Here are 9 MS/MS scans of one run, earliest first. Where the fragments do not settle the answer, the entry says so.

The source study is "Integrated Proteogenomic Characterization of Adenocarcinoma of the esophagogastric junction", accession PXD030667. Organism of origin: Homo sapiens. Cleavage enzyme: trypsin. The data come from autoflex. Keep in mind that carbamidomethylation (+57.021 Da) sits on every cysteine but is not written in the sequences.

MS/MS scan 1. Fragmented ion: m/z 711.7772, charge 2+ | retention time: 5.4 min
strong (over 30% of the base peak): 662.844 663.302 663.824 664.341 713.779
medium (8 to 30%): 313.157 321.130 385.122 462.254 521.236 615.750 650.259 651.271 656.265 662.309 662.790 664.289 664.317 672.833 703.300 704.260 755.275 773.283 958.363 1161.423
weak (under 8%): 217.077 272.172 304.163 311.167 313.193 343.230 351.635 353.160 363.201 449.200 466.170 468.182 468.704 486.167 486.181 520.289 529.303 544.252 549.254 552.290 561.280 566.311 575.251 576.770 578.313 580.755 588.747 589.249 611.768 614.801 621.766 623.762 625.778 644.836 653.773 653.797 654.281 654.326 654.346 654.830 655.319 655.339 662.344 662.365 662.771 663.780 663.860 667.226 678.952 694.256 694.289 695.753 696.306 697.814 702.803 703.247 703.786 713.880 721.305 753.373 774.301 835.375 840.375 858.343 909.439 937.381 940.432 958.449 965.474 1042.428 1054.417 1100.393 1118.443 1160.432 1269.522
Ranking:
1) CSHTESAPNS(ph)PR (confidence 30%)
Precursor neutral mass: 1421.540 Da
Annotated peaks: y2 at 272.172; b6^2 at 351.635; b3 at 385.122; b4 at 486.181; y5-H3PO4 at 552.290; y5 at 650.259; parent-H3PO4^2 at 662.790; y6-H2O at 703.300; y6 at 721.305; b7-H2O at 755.275; b7 at 773.283; y8 at 937.381; y9-H3PO4 at 940.432

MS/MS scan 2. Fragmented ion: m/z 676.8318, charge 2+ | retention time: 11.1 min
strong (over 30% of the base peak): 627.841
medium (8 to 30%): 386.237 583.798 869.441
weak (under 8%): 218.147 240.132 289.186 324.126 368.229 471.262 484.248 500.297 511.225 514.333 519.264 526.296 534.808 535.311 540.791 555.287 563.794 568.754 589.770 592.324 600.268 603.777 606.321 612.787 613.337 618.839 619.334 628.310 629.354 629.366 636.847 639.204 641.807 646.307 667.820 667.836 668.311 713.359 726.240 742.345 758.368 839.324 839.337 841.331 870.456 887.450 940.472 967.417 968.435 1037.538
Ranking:
1) ADS(ph)RESLKPAAK (confidence 95%)
Elemental formula: C53H94N17O22P; Calculated mass: 1351.6497 Da; Species: Homo sapiens; Precursor neutral mass: 1351.649 Da
Annotated peaks: y2 at 218.147; internal-PAA at 240.132; y3 at 289.186; y4-H2O at 368.229; y4 at 386.237; y9^2 at 500.297; y5 at 514.333; b10-H3PO4^2 at 519.264; y10-H3PO4^2 at 534.808; y10-H3PO4^2 M+1 at 535.311; y10^2 at 583.798; y11-H3PO4^2 at 592.324; b11^2 at 603.777; parent-H3PO4^2 at 627.841; b5 at 639.204; parent-H2O^2 at 667.820; parent-NH3^2 at 668.311; b6 at 726.240; b7 at 839.324; b8-H3PO4 at 869.441; b8 at 967.417; b10-H3PO4 at 1037.538

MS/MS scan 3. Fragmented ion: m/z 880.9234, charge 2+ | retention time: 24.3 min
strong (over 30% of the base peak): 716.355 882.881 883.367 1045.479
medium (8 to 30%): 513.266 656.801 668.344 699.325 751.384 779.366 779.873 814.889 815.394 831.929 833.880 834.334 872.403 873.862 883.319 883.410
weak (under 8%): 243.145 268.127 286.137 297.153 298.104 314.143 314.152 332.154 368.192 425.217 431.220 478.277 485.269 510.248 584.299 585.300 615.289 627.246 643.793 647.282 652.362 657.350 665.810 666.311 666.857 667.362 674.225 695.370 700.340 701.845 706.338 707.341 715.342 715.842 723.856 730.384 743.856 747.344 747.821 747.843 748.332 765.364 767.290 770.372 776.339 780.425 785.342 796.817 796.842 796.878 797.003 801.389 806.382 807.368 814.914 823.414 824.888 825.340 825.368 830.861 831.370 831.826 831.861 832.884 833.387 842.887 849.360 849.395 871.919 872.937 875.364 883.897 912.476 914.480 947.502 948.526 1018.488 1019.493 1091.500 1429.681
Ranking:
1) APQAGSRT(ph)PVPSTVQAN (confidence 95%)
Elemental formula: C70H118N23O28P; Calculated mass: 1759.8254 Da; Species: Homo sapiens; Precursor neutral mass: 1759.832 Da
Annotated peaks: internal-PST-H2O at 268.127; internal-PST at 286.137; b3 at 297.153; y3-H2O at 314.143; y3 at 332.154; b4 at 368.192; b5 at 425.217; y4 at 431.220; internal-PSTVQ at 513.266; internal-PSTVQA at 584.299; b12^2 at 615.289; b13-H2O^2 at 656.801; b13^2 at 665.810; b13^2 M+1 at 666.311; b7 at 668.344; y7-NH3 at 699.325; b14-H2O^2 at 706.338; b14^2 at 715.342; y7 at 716.355; b15-H3PO4^2 at 730.384; b8-H3PO4 at 751.384; b15-H2O^2 at 770.372; b15^2 at 779.366; b15^2 M+1 at 779.873; y15^2 at 796.878; b16-NH3^2 at 806.382; b16^2 at 814.889; b16^2 M+1 at 815.394; parent-H3PO4^2 at 831.929; b8 at 849.360; parent-H2O^2 at 871.919; parent-NH3^2 at 872.403; y9 at 912.476; b10-H3PO4 at 947.502; b10 at 1045.479; b14 at 1429.681

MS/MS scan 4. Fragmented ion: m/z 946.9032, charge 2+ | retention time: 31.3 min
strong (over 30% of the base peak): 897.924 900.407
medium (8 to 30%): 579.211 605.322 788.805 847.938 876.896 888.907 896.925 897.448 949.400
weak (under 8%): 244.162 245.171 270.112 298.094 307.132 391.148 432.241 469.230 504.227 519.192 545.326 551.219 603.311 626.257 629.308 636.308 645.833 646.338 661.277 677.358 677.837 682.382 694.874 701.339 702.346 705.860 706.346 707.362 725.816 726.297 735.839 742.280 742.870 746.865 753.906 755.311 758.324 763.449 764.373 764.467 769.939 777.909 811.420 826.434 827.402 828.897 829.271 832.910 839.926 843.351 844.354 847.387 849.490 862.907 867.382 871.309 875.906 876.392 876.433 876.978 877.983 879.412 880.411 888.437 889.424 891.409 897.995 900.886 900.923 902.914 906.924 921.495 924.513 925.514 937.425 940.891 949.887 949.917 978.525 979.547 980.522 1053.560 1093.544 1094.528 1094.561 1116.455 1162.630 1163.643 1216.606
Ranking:
1) AS(ph)EN(deam)GHYELEHLSTPK (confidence 90%)
Elemental formula: C78H118N21O32P; Calculated mass: 1891.7989 Da; Species: Homo sapiens; Precursor neutral mass: 1891.792 Da
Annotated peaks: y2 at 244.162; b3-H3PO4 at 270.112; y4 at 432.241; y5 at 545.326; b6-H3PO4 at 579.211; y6 at 682.382; y12^2 at 705.860; b13-H3PO4^2 at 725.816; b7-H3PO4 at 742.280; y7 at 811.420; b8-H3PO4 at 871.309; parent-H3PO4^2 at 897.924; y8 at 924.513; y9 at 1053.560; y10 at 1216.606

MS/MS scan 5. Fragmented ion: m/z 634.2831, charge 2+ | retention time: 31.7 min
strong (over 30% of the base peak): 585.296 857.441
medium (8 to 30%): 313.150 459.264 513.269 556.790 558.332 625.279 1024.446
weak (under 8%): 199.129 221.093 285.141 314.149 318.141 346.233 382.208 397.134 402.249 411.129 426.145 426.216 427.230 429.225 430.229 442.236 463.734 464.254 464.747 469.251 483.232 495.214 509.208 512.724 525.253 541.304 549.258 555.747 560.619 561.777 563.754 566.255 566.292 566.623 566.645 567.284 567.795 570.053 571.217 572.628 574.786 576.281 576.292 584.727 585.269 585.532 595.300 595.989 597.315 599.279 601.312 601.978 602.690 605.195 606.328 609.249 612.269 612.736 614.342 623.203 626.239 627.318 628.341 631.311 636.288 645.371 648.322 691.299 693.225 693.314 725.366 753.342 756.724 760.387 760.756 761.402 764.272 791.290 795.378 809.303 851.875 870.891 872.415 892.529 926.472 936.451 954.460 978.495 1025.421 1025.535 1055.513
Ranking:
1) GSVS(ph)PDSVGGGLR (confidence 99%)
Elemental formula: C48H83N16O22P; Calculated mass: 1266.5605 Da; Species: Homo sapiens; Precursor neutral mass: 1266.552 Da
Annotated peaks: b4-H3PO4 at 313.150; b4 at 411.129; y9^2 at 429.225; y5-NH3 at 442.236; y5 at 459.264; y10-H3PO4^2 at 463.734; y10^2 at 512.724; y11-H3PO4^2 at 513.269; y6-NH3 at 541.304; y12-H3PO4^2 at 556.790; y6 at 558.332; parent-H3PO4^2 at 585.296; b6-H2O at 605.195; b6 at 623.203; parent-H2O^2 at 625.279; y7-NH3 at 628.341; y8 at 760.387; b8-H2O at 791.290; b8 at 809.303; y9 at 857.441; y10-H3PO4 at 926.472; y10 at 1024.446; y11-H3PO4 at 1025.535

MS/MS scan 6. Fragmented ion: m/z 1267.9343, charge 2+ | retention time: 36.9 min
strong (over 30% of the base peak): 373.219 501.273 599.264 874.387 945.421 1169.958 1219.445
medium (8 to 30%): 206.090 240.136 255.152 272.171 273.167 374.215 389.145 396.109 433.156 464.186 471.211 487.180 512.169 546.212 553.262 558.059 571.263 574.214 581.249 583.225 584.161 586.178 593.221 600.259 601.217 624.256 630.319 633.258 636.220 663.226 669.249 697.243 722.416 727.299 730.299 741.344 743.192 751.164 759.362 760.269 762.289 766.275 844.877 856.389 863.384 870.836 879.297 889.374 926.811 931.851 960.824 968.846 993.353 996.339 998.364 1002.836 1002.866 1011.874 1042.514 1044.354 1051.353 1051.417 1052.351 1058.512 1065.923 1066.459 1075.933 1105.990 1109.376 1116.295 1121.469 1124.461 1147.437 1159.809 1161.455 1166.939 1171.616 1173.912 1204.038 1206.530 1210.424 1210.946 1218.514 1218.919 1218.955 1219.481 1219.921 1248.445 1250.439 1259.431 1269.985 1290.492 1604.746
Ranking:
1) S(ph)DVSDIGS(ph)DNCS(ph)LADEEQTPR (confidence 50%)
2) SDVS(ph)DIGS(ph)DNCS(ph)LADEEQTPR (confidence 45%)
Localization is not certain.
Species: Homo sapiens; Precursor neutral mass: 2533.854 Da
Annotated peaks for the leading candidate: y2 at 272.171; y3 at 373.219; y4 at 501.273; b5 at 584.161; b6-H3PO4 at 599.264; y5 at 630.319; a6 at 669.249; b6 at 697.243; y6-H2O at 741.344; y6 at 759.362; y7-H2O at 856.389; y15-H3PO4^2 at 870.836; y7 at 874.387; y8 at 945.421; b10-H3PO4 at 1052.351; y9 at 1058.512; parent-H3PO4^2 at 1218.955; parent-NH3^2 at 1259.431

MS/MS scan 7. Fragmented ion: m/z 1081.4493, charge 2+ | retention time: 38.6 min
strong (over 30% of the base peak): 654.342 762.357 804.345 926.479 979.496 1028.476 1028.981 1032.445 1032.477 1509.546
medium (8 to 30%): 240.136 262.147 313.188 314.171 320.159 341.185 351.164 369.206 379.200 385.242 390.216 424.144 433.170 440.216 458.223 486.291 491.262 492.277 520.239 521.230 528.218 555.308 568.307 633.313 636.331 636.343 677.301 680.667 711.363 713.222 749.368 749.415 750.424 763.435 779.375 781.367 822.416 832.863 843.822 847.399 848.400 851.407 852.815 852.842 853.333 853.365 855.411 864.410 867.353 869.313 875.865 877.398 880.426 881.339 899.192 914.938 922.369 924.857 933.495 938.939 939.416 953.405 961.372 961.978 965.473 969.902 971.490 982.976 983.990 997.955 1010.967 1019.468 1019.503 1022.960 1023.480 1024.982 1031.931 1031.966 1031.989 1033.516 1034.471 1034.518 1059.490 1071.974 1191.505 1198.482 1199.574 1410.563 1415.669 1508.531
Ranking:
1) AIESGPVGYDS(ph)EDELEESR (confidence 90%)
2) AIESGPVGY(ph)DSEDELEESR (confidence 5%)
Localization is not certain.
Elemental formula: C86H133N22O41P; Calculated mass: 2160.8736 Da; Species: Homo sapiens; Precursor neutral mass: 2160.884 Da
Annotated peaks for the leading candidate: y2 at 262.147; b3 at 314.171; internal-VGY at 320.159; b5-H2O at 440.216; b5 at 458.223; y4 at 520.239; y5 at 633.313; b7-H2O at 636.331; b7 at 654.342; b8 at 711.363; y6 at 762.357; y14-H2O^2 at 843.822; y14^2 at 852.842; y16-H3PO4^2 at 875.865; y7 at 877.398; y15^2 at 881.339; y16^2 at 924.857; parent-H3PO4^2 at 1032.445; y12-H3PO4 at 1410.563; y12 at 1508.531

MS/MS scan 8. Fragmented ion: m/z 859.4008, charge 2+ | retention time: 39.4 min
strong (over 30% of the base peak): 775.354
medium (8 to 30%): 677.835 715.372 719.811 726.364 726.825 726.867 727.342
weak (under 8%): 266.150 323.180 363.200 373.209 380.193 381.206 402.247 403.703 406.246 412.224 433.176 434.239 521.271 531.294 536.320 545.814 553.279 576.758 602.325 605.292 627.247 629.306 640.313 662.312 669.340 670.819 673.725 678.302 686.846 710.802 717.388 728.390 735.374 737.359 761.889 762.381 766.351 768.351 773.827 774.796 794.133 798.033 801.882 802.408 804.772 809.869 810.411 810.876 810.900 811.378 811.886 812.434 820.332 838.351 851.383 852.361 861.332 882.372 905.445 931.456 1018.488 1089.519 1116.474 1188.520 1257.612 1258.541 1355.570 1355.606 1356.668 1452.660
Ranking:
1) PAPPPAASFS(ph)PSEVQR (confidence 80%)
2) PAPPPAAS(ph)FSPSEVQR (confidence 15%)
Localization is not certain.
Species: Homo sapiens; Precursor neutral mass: 1716.787 Da
Annotated peaks for the leading candidate: b3 at 266.150; b4 at 363.200; y3 at 402.247; internal-PPPAA at 434.239; internal-PPPAAS at 521.271; b6 at 531.294; b7 at 602.325; y12-H3PO4^2 at 629.306; y13-H3PO4^2 at 677.835; y12^2 at 678.302; y6 at 715.372; y14-H3PO4^2 at 726.364; y13^2 at 726.825; y14-H3PO4^2 M+1 at 726.867; y15-H3PO4^2 at 761.889; y14-H2O^2 at 766.351; y14^2 at 775.354; parent-H3PO4^2 at 810.411; y15^2 at 810.876; y15^2 M+1 at 811.378; y15^2 M+2 at 811.886; y7 at 882.372; b10-H3PO4 at 905.445; y8-H3PO4 at 931.456; y9-H3PO4 at 1018.488; y9 at 1116.474; y12-H3PO4 at 1257.612; y11 at 1258.541; y12 at 1355.606; y13 at 1452.660

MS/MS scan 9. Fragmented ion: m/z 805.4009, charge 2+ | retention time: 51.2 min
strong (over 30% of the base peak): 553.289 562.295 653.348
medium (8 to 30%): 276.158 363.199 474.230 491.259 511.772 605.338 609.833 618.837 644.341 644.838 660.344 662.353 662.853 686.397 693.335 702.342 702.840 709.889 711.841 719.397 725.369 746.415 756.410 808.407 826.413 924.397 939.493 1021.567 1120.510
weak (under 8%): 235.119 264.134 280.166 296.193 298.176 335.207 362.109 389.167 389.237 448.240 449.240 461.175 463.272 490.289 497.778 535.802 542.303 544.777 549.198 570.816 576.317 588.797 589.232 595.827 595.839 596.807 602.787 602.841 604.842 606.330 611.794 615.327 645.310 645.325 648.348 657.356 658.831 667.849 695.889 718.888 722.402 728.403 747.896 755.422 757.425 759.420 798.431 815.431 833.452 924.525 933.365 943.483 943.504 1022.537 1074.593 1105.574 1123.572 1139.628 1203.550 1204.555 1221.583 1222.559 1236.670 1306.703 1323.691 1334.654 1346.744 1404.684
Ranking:
1) S(ph)PPVQPHTPVTISLG (confidence 99%)
Elemental formula: C69H113N18O24P; Calculated mass: 1608.7913 Da; Species: Homo sapiens; Precursor neutral mass: 1608.787 Da
Annotated peaks: b3-H3PO4 at 264.134; y3 at 276.158; internal-TPV-H2O at 280.166; internal-TPV at 298.176; b3 at 362.109; b4-H3PO4 at 363.199; y4 at 389.237; b4 at 461.175; y5 at 490.289; b5-H3PO4 at 491.259; b10-H3PO4^2 at 511.772; b11-H3PO4^2 at 562.295; b5 at 589.232; b12-H3PO4^2 at 618.837; b12-H2O^2 at 658.831; internal-PVQPHT at 660.344; b13-H3PO4^2 at 662.353; b13-H3PO4^2 M+1 at 662.853; y7 at 686.397; b13-H2O^2 at 702.342; b13-NH3^2 at 702.840; b14-H3PO4^2 at 718.888; b7-H3PO4 at 725.369; parent-H3PO4^2 at 756.410; b8-H3PO4 at 826.413; b8 at 924.397; y9 at 924.525; y10 at 1021.567; b10-H3PO4 at 1022.537; b10 at 1120.510; b11-H3PO4 at 1123.572; b11-H2O at 1203.550; b11-NH3 at 1204.555; b11 at 1221.583; b12-H3PO4 at 1236.670; b13-H3PO4 at 1323.691; b12 at 1334.654; b13-NH3 at 1404.684